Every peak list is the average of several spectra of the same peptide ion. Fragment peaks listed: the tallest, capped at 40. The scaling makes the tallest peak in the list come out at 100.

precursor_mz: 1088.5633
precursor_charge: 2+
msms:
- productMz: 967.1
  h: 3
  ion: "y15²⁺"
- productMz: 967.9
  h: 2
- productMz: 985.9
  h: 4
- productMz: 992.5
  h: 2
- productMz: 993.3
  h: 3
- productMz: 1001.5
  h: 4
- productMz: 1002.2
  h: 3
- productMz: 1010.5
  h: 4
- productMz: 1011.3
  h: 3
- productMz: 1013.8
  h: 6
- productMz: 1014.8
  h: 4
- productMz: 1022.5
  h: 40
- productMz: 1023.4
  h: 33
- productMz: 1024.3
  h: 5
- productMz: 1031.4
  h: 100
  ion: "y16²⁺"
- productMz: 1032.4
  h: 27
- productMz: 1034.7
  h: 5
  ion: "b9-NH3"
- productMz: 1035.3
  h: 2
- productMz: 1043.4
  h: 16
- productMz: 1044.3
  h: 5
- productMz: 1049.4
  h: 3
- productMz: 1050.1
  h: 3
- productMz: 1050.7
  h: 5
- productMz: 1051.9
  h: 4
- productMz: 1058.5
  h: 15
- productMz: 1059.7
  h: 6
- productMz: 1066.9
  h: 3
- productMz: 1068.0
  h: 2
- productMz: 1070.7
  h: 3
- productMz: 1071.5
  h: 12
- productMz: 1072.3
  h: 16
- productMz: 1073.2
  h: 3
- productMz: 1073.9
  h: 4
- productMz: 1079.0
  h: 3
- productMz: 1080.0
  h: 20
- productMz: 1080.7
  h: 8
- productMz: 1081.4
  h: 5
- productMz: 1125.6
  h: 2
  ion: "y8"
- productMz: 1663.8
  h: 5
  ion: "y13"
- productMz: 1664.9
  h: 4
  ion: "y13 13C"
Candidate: DQLRPSQLLHLFC[+57.0215]QQHR [strong]
Share of listed intensity explained: 30%
Residues the ladder does not order: L3-R4, P5-L9, H10-R17

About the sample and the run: The sample comes from Rattus norvegicus. Acquired with CID fragmentation. Low-resolution MS/MS; allow 0.5 m/z on fragment masses.